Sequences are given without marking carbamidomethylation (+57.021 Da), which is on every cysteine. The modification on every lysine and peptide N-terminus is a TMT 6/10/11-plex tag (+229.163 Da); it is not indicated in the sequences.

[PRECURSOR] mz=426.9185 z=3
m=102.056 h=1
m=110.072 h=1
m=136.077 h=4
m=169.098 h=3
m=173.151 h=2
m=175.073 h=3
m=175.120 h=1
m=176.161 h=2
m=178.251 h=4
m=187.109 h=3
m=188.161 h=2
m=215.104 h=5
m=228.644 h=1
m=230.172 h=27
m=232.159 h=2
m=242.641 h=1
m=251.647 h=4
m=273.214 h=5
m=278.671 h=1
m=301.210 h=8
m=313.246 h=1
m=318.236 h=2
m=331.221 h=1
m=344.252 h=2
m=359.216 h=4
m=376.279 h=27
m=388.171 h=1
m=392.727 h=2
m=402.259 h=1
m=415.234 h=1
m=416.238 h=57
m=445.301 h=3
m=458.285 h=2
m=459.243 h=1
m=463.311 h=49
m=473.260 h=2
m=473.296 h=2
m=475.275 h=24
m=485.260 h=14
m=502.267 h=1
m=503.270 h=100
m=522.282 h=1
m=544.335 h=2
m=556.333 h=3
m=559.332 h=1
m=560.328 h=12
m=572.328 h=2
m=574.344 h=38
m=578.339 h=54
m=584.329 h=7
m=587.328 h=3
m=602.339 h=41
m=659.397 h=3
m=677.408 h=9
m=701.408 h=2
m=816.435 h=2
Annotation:
y1: 376.279
y2: 463.311
y2++: 232.159
y3: 578.339
y4: 677.408
b1: 301.210
b2: 416.238
b3: 503.270
b4: 602.339
b5: 701.408
b6: 816.435
y2-H2O: 445.301
y3-H2O: 560.328
y4-H2O: 659.397
b3-H2O: 485.260
b4-H2O: 584.329
a1: 273.214
a3: 475.275
a4: 574.344
internal-SV-H2O: 169.098
internal-SV: 187.109
internal-VD: 215.104
whole tag: 230.172
Match: ADSVVDSK
Est. probability: 0.99
Formula: C49[13C]8H97N11[15N]2O19; Calculated monoisotopic mass: 1277.7233 Da; Precursor mass error: +8.1 ppm; Bond coverage: 7 of 7; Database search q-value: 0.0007; Protein's organism: Desulfitobacterium hafniense; Observed mass: 1277.734 Da; Residues whose order the peaks leave open: none

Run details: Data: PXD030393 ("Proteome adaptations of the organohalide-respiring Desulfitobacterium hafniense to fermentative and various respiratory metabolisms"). The sample under study is from Desulfitobacterium hafniense DCB-2. Conditions of this sample: strain: DCB-2; material: cells; extract: OFF-Gel peptide fraction; fraction: 01. Proteins were cut into peptides with trypsin. Spectra from Orbitrap Fusion Lumos, fragmentation method HCD.